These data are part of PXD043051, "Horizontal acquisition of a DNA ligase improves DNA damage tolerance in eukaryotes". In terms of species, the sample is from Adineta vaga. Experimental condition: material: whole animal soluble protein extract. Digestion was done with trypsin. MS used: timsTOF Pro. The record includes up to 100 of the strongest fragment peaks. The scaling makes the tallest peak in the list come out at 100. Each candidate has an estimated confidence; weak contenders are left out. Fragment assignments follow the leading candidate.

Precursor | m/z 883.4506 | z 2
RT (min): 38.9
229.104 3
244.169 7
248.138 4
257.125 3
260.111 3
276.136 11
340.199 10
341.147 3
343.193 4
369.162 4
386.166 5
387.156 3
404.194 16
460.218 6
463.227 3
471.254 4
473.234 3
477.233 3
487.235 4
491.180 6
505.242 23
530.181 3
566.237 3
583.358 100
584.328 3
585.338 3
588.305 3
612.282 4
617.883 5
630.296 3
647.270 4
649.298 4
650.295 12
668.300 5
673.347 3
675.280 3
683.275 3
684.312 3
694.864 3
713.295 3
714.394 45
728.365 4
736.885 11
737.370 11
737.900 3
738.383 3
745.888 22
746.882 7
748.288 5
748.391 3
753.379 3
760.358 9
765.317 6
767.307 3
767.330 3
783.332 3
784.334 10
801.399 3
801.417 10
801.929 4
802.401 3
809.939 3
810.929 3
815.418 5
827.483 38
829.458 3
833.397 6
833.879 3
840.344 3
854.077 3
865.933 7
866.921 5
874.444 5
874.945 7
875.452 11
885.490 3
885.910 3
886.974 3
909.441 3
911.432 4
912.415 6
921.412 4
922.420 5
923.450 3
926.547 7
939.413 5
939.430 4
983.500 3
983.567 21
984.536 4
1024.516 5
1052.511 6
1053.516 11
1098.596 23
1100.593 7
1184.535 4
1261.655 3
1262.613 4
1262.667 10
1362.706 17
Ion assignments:
| m/z | ion |
|---|---|
| 244.169 | y2 +PK |
| 583.358 | y6 |
| 714.394 | y7 +M |
| 827.483 | y8 +I |
| 926.547 | y9 +V |
| 983.567 | y10 +G |
| 1098.596 | y11 +D |
| 1261.655 | y12 +Y |
| 1362.706 | y13 +T |
| 745.888 | y14^2 +Q |
| 276.136 | b2 +FQ |
| 404.194 | b3 +Q |
| 505.242 | b4 +T |
| 668.300 | b5 +Y |
| 783.332 | b6 +D |
| 840.344 | b7 +G |
| 939.413 | b8 +V |
| 1052.511 | b9 +I |
| 673.347 | y13-17^2 |
| 736.885 | y14-18^2 |
| 737.370 | y14-17^2 |
| 487.235 | b4-18 |
| 650.295 | b5-18 |
| 765.317 | b6-18 |
| 921.412 | b8-18 |
| 801.399 | b15-18^2 |
| 248.138 | a2 |
| 1024.516 | a9 |
| 874.444 | parent-18^2 |
| 874.945 | parent-17^2 |
| 257.125 | int. QQ |
| 340.199 | int. PGGK |
| 875.452 | parent-17^2 13C |
Proposed sequence: FQQTYDGVIMPGGKPK (confidence 0.99)
Molecular formula: C80H124N20O23S
Calculated monoisotopic mass: 1764.8869 Da
Precursor error: -0.1 ppm
Backbone bonds with an ion: 10 of 15
From protein: Ribosomal protein L11 (B3G4T3)
Protein positions: 193-208
Residues the ladder does not order: F1-Q2, P11-K14, P15-K16